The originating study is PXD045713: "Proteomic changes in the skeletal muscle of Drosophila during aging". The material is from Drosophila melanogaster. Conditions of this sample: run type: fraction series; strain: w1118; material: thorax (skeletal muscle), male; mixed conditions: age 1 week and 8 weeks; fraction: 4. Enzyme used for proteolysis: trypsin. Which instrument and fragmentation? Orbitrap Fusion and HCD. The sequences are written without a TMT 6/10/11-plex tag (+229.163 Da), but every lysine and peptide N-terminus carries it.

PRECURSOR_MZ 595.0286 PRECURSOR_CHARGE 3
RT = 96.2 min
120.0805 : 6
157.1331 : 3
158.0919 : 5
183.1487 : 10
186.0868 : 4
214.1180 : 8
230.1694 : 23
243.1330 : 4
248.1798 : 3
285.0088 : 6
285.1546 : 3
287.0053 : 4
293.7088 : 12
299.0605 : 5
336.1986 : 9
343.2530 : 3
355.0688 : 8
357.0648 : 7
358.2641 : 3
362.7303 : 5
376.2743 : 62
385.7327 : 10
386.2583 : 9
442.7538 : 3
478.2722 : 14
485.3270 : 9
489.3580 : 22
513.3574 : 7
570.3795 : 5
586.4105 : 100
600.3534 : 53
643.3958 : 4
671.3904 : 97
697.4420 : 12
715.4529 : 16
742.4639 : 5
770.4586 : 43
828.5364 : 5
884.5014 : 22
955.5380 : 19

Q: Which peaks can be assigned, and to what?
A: 376.2743 = y1 +K | 489.3580 = y2 +I | 586.4105 = y3 +P | 293.7088 = y3^2+ | 715.4529 = y4 +E | 828.5364 = y5 +L | 386.2583 = b2 +GV | 485.3270 = b3 +V | 600.3534 = b4 +D | 671.3904 = b5 +A | 770.4586 = b6 +V | 884.5014 = b7 +N | 955.5380 = b8 +A | 697.4420 = y4-H2O | 358.2641 = a2 | 643.3958 = a5 | 742.4639 = a6 | 158.0919 = internal NA-CO | 186.0868 = internal NA | 214.1180 = internal VN | 243.1330 = internal LE | 285.1546 = internal AVN | 230.1694 = intact tag

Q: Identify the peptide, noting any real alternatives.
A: GVVDAVNALEPIK
Est. probability: 99%

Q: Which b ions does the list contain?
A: b2, b3, b4, b5, b6, b7 and b8.

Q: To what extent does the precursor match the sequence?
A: Expected m/z 595.0292; deviation -1.0 ppm.

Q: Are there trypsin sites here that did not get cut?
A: None present.